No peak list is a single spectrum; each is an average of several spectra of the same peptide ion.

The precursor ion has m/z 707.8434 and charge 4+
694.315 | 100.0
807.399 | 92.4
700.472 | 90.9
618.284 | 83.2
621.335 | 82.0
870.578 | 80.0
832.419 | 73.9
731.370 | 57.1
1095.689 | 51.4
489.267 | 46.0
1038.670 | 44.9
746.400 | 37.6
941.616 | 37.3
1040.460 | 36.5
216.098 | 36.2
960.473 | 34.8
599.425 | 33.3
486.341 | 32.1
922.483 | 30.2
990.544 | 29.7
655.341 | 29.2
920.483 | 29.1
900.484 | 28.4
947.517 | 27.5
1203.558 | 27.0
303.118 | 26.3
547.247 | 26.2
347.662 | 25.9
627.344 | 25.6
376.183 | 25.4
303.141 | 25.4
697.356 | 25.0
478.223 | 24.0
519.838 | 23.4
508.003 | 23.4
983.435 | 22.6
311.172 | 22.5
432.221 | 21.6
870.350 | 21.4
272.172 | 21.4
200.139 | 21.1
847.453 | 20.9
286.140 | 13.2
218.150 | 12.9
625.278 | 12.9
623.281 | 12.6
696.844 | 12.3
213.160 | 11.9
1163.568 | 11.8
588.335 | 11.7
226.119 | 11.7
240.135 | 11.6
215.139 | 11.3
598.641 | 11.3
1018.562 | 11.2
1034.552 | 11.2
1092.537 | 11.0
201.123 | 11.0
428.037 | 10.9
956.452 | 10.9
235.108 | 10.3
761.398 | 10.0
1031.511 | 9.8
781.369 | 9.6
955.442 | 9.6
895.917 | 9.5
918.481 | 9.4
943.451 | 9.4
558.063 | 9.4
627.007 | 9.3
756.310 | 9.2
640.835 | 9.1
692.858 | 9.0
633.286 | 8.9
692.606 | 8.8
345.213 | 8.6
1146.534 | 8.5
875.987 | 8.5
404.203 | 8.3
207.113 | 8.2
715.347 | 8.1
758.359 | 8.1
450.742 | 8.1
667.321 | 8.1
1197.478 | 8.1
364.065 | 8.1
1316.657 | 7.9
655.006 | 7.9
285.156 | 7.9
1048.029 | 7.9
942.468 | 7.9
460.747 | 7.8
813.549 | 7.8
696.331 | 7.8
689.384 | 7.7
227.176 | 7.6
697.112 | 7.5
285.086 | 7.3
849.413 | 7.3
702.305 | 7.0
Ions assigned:
* 285.16 = b3
* 376.18 = y3
* 450.74 = y9-H2O 2+
* 489.27 = y4
* 588.34 = y5
* 667.32 = y18 3+
* 689.38 = y6
* 697.36 = b7-H2O
* 746.40 = y7
* 781.37 = y22 3+
* 847.45 = y8
* 900.48 = y9-H2O
* 918.48 = y9
* 943.45 = precursor 3+
Match: AVNTTLN(deam)GGEQWMHEGAIATGTVINDK (fair); else AVN(deam)TTLNGGEQWMHEGAIATGTVINDK (speculative)
Localization is not certain.
Taxon: Escherichia coli

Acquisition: This sample is of Escherichia coli origin. The fragmentation method was HCD.